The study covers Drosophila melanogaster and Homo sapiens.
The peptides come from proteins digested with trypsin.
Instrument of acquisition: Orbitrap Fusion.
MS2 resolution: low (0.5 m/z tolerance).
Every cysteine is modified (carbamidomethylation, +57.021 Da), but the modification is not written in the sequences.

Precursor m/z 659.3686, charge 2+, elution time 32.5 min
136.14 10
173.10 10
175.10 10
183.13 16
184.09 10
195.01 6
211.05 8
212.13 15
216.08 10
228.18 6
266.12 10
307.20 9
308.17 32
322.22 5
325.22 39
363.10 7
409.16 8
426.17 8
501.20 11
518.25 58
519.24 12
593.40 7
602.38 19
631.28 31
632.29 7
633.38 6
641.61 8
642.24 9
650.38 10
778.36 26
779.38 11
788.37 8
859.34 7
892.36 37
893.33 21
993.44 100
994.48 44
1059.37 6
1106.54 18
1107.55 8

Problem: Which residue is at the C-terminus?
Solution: It is arginine (R).

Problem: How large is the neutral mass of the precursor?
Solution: 1316.723 Da. Working: subtract the proton mass 1.00728 from the m/z, then multiply by 2.

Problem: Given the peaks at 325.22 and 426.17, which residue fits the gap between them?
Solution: The match is threonine (T): gap 100.95, residue mass 101.05.

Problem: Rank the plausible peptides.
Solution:
* NPITNFLPVFR (prob. 0.99)

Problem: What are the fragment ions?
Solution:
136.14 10 ?
173.10 10 ?
175.10 10 y1+
183.13 16 ?
184.09 10 ?
195.01 6 b2-NH3+
211.05 8 ?
212.13 15 b2+
216.08 10 ?
228.18 6 ?
266.12 10 ?
307.20 9 ?
308.17 32 b3-NH3+
322.22 5 y2+
325.22 39 b3+
363.10 7 ?
409.16 8 b4-NH3+
426.17 8 b4+
501.20 11 y4-NH3+
518.25 58 y4+
519.24 12 y4+ 13C
593.40 7 y10-H2O++
602.38 19 y10++
631.28 31 y5+
632.29 7 y5+ 13C
633.38 6 ?
641.61 8 ?
642.24 9 ?
650.38 10 precursor-H2O++
778.36 26 y6+
779.38 11 y6+ 13C
788.37 8 ?
859.34 7 ?
892.36 37 y7+
893.33 21 y7+ 13C
993.44 100 y8+
994.48 44 y8+ 13C
1059.37 6 ?
1106.54 18 y9+
1107.55 8 y9+ 13C

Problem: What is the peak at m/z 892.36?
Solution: The peak at m/z 892.36 comes from y7+, that is, the last 7 residues (NFLPVFR), charge 1+.

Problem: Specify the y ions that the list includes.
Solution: y1, y2, y4, y5, y6, y7, y8, y9 and y10.

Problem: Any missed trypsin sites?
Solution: No missed sites.